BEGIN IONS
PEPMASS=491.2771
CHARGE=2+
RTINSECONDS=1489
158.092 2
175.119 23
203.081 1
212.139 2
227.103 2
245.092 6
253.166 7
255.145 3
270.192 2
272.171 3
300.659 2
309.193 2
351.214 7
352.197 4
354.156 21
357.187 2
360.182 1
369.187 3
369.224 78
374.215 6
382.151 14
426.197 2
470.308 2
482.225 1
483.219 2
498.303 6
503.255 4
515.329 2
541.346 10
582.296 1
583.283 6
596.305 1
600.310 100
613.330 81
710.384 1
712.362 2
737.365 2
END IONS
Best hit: IRVEDPPR - very high
Mods: none; Formula: C42H72N14O13; Monoisotopic mass: 980.5403 Da; Cleavages seen: 5 of 7
Assigned peaks: y1-NH3 (158.092) | y1 (175.119) | b2-NH3 (253.166) | y2-NH3 (255.145) | b2 (270.192) | y2 (272.171) | y3-H2O (351.214) | y3-NH3 (352.197) | y3 (369.224) | a4 (470.308) | b4 (498.303) | b5-NH3 (596.305) | b5 (613.330) | b6 (710.384) | y6 (712.362)

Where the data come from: The digestion used trypsin. Mass spectrometer used: Orbitrap Fusion.